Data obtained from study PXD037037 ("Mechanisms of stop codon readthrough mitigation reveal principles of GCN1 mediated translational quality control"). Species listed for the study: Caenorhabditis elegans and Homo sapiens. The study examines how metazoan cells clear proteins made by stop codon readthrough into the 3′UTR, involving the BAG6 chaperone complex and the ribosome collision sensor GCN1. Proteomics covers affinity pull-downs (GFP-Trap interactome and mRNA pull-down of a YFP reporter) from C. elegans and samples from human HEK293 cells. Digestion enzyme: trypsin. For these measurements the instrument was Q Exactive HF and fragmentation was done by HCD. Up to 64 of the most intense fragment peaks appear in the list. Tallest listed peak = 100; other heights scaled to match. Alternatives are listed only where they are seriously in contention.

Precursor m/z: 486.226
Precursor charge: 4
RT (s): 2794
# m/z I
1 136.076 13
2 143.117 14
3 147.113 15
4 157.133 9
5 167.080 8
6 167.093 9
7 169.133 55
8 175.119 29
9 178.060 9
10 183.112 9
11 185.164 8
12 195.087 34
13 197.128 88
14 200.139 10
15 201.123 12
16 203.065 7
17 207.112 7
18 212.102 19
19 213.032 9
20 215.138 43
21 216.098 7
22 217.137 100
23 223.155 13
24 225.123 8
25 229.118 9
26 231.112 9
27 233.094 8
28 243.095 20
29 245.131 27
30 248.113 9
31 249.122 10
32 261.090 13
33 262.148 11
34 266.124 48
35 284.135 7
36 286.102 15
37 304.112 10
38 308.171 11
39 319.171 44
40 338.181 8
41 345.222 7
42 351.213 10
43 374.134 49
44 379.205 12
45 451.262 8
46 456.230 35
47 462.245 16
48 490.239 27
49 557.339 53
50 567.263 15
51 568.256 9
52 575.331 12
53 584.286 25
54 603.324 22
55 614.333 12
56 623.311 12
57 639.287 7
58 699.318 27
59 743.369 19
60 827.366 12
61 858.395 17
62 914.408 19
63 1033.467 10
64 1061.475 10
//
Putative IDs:
* EIAGHIMEFSQDQHGSR	confident
Elemental formula: C81H124N26O28S; Calculated monoisotopic mass: 1940.8799 Da; Matched intensity: 33%; Bond coverage: 10 of 16; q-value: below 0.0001; Protein match: Pumilio homolog 1 (PUM1, Q14671); Position in protein: 848-864; Protein's organism: Homo sapiens; Neutral mass: 1940.875 Da
Peak assignments:
- internal AGH, 266.124
- y(3), 319.171
- a(2), 215.138
- y(4), 456.230
- y(1), 175.119
- b(5)-H2O, 490.239
- y(6), 699.318
- y(5), 584.286
- b(6)-H2O, 603.324
- y(8), 914.408
- y(15)(3+), 567.263
- y(7), 827.366
- internal IAGH, 379.205
- internal GHI, 308.171
- y(2), 262.148
- y(9), 1061.475
- b(2)-H2O, 225.123
- y(5)-NH3(2+), 284.135